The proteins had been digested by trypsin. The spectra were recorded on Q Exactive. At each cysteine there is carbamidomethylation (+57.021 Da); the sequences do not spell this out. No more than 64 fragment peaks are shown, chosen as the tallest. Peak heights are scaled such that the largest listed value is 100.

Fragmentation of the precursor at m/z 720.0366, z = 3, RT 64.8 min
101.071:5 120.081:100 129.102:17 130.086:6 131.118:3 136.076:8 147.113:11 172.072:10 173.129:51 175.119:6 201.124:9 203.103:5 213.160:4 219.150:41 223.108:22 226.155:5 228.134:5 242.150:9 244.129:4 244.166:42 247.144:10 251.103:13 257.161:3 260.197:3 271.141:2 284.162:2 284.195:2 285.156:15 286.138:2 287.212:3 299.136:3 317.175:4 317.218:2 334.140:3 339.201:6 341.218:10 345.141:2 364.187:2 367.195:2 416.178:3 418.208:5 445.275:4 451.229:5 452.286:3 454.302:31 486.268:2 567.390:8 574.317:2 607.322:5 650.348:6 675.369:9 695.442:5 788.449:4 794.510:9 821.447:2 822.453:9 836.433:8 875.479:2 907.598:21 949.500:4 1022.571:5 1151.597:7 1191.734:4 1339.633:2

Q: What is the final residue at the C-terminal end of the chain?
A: Lysine, i.e. K.

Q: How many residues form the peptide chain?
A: Number of residues: 19.

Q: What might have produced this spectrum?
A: {"SLFDDKITSFESLTENAIK": "99%"}

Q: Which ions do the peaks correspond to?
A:
imm. F	120.081
y1-H2O	129.102
y1-NH3	130.086
y1	147.113
a2	173.129
b2	201.124
y2	260.197
internal-TEN	345.141
internal-TENA	416.178
y4	445.275
y5	574.317
y6	675.369
y7	788.449
y8	875.479
y10	1151.597
Probable second peptide in the scan: FVNGILVQLPLPK (2+, m/z 719.45): y2 244.166, b2 247.144, b4 418.208, y4 454.302, y5 567.390, y6 695.442, y7 794.510, y8 907.598